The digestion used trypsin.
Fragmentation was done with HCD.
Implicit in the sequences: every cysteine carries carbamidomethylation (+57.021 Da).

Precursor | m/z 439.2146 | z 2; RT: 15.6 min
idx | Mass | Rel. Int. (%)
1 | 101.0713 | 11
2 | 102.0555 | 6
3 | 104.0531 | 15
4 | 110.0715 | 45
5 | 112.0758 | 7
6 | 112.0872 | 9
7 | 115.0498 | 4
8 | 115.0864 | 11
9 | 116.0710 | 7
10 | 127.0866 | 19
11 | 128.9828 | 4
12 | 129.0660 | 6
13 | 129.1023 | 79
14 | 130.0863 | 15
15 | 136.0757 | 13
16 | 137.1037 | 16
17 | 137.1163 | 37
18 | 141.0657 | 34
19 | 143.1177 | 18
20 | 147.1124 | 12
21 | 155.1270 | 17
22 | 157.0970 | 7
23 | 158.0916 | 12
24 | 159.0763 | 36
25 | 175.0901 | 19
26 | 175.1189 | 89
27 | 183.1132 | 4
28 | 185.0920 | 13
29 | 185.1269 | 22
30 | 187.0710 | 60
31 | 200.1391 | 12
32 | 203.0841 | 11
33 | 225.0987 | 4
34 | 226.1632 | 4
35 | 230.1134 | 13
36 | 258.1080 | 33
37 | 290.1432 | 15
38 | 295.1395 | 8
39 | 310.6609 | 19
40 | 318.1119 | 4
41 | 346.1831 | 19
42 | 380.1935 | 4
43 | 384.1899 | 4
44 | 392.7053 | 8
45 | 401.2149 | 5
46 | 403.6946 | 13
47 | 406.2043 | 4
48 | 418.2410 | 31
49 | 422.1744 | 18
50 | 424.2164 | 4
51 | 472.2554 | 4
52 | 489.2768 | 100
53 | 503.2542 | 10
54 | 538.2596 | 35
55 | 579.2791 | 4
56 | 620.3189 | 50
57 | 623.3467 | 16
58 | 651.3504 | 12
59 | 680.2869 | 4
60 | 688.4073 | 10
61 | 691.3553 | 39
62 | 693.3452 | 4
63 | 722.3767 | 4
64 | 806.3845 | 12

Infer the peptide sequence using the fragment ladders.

Precursor neutral mass is 876.415 Da (m/z 439.2146, charge state 2+).

y series | from C-terminus | start H2O + H+ (19.018):
y1 175.1189: +156.1011 = R
y2 290.1432: +115.0243 = D
y3 418.2410: +128.0978 = K
y4 489.2768: +71.0358 = A
y5 620.3189: +131.0421 = M
y6 691.3553: +71.0364 = A
y7 806.3845: +115.0292 = D
From the last y ion to the intact peptide (MH+): 71.04 = A

The b series is read from the N-terminus and starts from a proton (1.007):
b ion 187.0710: +186.0637 = possibly W, or A + D, or E + G (order not shown)
b ion 258.1080: +71.0370 = A

Matched to ADAMAKDR, 876.412 Da calc.

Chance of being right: 0.99
Peaks accounted for:
- 175.1189: y1
- 290.1432: y2
- 418.2410: y3
- 489.2768: y4
- 620.3189: y5
- 310.6609: y5++
- 691.3553: y6
- 346.1831: y6++
- 806.3845: y7
- 403.6946: y7++
- 187.0710: b2
- 258.1080: b3
- 158.0916: y1-NH3
- 401.2149: y3-NH3
- 472.2554: y4-NH3
- 159.0763: a2
- 230.1134: a3
- 175.0901: internal AM-CO
- 200.1391: internal AK
- 203.0841: internal AM
- 318.1119: internal DAM
- 104.0531: immonium M
- 112.0872: immonium R-NH3